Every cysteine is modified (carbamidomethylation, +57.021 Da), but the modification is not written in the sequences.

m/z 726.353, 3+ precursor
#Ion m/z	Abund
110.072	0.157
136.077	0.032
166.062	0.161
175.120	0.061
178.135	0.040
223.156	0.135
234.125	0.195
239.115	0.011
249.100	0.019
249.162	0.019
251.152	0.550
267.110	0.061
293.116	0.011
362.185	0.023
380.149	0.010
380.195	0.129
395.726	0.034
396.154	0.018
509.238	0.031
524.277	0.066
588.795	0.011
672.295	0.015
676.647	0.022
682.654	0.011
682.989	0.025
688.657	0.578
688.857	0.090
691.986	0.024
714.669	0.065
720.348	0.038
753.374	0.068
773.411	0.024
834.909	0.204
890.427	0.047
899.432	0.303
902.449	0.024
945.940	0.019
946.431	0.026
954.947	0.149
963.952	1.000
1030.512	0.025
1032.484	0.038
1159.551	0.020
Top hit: LHEEYESLEQENTMLRR [very high]
Modifications: none | Molecular formula: C91H145N27O33S | Explained intensity: 87% | Bond coverage: 10 of 16 | Protein's organism: Homo sapiens | Observed mass: 2176.037 Da | Order not shown by the fragments: S7-L8, Q10-E11, N12-R16
Identified fragments: y15++ at 963.952; y16+++ at 688.657; b2 at 251.152; y14++ at 899.432; y13++ at 834.909; immonium H at 110.072; y15-H2O++ at 954.947; a2 at 223.156; b3 at 380.195; y11++ at 688.857; y12++ at 753.374; y8++ at 524.277; internal HE at 267.110; y1 at 175.120; y14-H2O++ at 890.427; parent-H2O+++ at 720.348; y16++ at 1032.484; y6++ at 395.726; immonium Y at 136.077; b4 at 509.238; y8-NH3 at 1030.512; y6-NH3 at 773.411; y7-NH3 at 902.449; b3-H2O at 362.185; y9-NH3 at 1159.551; internal HE-H2O at 249.100; internal HEE at 396.154; b5 at 672.295; internal EY at 293.116; y9++ at 588.795; internal HE-CO at 239.115; internal YES at 380.149

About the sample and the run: The sample was obtained from Homo sapiens. The proteins had been digested by trypsin. The technique used to fragment the peptides was HCD.